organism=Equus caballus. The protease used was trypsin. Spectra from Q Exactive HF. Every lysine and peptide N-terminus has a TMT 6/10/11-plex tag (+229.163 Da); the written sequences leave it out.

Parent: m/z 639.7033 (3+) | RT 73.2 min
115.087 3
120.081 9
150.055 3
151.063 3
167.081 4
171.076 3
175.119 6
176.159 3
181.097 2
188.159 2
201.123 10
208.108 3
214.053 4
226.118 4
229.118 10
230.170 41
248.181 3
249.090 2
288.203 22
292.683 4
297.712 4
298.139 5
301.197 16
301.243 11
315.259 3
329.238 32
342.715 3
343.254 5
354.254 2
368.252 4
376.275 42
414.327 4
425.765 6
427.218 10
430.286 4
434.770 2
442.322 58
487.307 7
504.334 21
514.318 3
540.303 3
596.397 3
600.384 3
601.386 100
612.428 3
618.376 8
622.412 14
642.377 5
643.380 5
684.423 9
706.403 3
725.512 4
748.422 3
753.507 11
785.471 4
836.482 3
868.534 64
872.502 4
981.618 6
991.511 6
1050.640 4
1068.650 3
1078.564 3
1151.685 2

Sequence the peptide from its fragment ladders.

The precursor sits at m/z 639.7033 with charge 3+, so the neutral mass is 1916.088 Da.

y ladder, starting at 19.018 for water plus a proton, read from the C-terminus:
y1 376.275: +357.257 = K(+229.16)
y2 504.334: +128.059 = Q
y3 601.386: +97.052 = P
y4 748.422: +147.036 = M(+15.99)
From the final y ion to the full peptide (MH+): 1168.67 = an open gap

b fragments, read from the N-terminus, starting with one proton (1.007):
b1 329.238: +328.231 = V with the terminal +229.16
b2 442.322: +113.084 = L/I
b? 753.507: +311.185 = an open gap
b? 868.534: +115.027 = D
b? 981.618: +113.084 = L/I
b? 1068.650: +87.032 = S

Between the cleavages of b 1068.650 and y 748.422, by the precursor mass: 101.03 = T

That gives VL<gap 311.185>DLSTM[Oxidation]PQK; these steps do not settle the rest. Mass does not tell L from I, so L stands for either.

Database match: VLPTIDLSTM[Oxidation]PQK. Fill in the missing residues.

311.185: PTI, 311.185 by calculation
Whole peptide: calculated 1916.106 Da, measured 1916.088.

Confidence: firm
Interpreted peaks:
* 201.12 = internal-LS
* 226.12 = internal-PQ
* 229.12 = internal-ID
* 230.17 = tag ion
* 249.09 = internal-TM[Oxidation]
* 292.68 = y(3)-NH3++
* 301.20 = y(3)++
* 301.24 = a(1)
* 329.24 = b(1)
* 376.28 = y(1)
* 414.33 = a(2)
* 427.22 = internal-PTID
* 442.32 = b(2)
* 487.31 = y(2)-NH3
* 504.33 = y(2)
* 540.30 = internal-PTIDL
* 601.39 = y(3)
* 618.38 = precursor-CH4SO+++
* 622.41 = b(4)-H2O
* 684.42 = y(4)-CH4SO
* 725.51 = a(5)
* 748.42 = y(4)
* 753.51 = b(5)
* 785.47 = y(5)-CH4SO
* 868.53 = b(6)
* 872.50 = y(6)-CH4SO
* 981.62 = b(7)
* 1050.64 = b(8)-H2O
* 1068.65 = b(8)
* 1151.69 = b(9)-H2O